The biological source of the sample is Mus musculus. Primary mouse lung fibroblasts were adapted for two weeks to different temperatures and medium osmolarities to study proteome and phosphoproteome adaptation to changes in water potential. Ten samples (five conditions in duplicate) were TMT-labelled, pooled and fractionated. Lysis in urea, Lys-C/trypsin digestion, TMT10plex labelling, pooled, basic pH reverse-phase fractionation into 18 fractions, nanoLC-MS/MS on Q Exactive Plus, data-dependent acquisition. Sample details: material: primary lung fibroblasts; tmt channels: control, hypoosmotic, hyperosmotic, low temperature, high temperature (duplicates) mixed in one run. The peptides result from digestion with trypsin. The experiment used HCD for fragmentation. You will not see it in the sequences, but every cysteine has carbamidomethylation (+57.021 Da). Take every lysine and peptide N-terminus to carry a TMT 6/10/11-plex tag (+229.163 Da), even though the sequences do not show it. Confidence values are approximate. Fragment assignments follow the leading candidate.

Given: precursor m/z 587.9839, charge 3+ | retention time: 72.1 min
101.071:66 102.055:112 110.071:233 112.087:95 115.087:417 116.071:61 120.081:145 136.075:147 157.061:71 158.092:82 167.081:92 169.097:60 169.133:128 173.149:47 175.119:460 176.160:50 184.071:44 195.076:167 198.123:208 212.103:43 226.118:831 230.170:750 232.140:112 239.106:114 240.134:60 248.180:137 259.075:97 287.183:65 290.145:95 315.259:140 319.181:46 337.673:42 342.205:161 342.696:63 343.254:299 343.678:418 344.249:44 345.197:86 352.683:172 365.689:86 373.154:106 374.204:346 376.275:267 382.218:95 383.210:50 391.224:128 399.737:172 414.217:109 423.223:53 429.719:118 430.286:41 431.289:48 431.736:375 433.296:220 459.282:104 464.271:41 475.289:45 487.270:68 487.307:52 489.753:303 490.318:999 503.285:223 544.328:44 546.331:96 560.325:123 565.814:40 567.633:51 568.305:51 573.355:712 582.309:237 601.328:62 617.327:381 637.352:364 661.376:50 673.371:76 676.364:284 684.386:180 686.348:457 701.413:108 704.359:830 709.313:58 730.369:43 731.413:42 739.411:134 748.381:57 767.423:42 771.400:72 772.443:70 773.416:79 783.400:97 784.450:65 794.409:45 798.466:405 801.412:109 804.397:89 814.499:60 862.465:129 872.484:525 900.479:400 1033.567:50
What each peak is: imm(Q) 101.071 | intact tag 230.170 | y4-CH4SO++ 287.183 | a1 315.259 | y4++ 319.181 | b1 343.254 | internal-PQM(+15.99) 373.154 | y1 376.275 | y5++ 383.210 | y6-CH4SO++ 399.737 | y6-NH3++ 423.223 | y6++ 431.736 | y2 433.296 | a2 475.289 | y3 490.318 | b2 503.285 | y4-CH4SO 573.355 | precursor-NH3+++ 582.309 | b3 617.327 | y4 637.352 | a4 676.364 | b4-H2O 686.348 | y5-CH4SO 701.413 | b4 704.359 | y5-NH3 748.381 | a5 773.416 | b5-H2O 783.400 | y6-CH4SO 798.466 | b5 801.412 | y6 862.465 | a6 872.484 | b6 900.479
Proposed peptide: LCNSPVPQM(+15.99)GGK, near certain, 99%
Modified residues: oxidation on M9 | Elemental formula: C69[13C]8H130N18[15N]2O22S2 | Mass error: -1.2 ppm | Matched intensity: 53% | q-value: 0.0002 | Taxon: Mus musculus | Residues the ladder does not order: none